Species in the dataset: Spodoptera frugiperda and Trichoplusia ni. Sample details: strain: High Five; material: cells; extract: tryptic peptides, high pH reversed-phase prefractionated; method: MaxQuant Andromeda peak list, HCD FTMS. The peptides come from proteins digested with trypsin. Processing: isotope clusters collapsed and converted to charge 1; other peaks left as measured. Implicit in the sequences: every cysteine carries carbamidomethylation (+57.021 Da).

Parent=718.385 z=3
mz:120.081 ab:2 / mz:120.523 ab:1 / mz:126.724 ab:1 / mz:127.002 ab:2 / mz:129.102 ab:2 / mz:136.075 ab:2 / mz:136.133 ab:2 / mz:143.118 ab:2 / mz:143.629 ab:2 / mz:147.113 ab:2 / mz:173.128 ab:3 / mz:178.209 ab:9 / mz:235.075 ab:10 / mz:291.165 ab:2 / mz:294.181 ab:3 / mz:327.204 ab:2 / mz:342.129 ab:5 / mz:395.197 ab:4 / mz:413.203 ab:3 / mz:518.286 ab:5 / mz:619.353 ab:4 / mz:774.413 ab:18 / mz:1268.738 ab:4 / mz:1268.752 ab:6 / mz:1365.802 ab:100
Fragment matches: y1 +K (147.113), y4 +PHH (518.286), y11 (1268.752), y12 +P (1365.802), b3 +(pyro)-QET (342.129), y1-H2O (129.102), SM(ox) internal (235.075), PPV internal (294.181)
Likeliest peptide: (pyro)-QETVSM(ox)IPPVVLDVKPHHK 90%
Modified residues: cyclisation to pyroglutamate on the N-terminus and oxidation on M6 | Elemental formula: C97H157N25O28S | Monoisotopic mass: 2152.1351 Da | Intensity explained: 68% | Organism: Trichoplusia ni | Observed mass: 2152.133 Da | Order not shown by the fragments: Q1-T3, V4-I7, P9-K15, P16-H18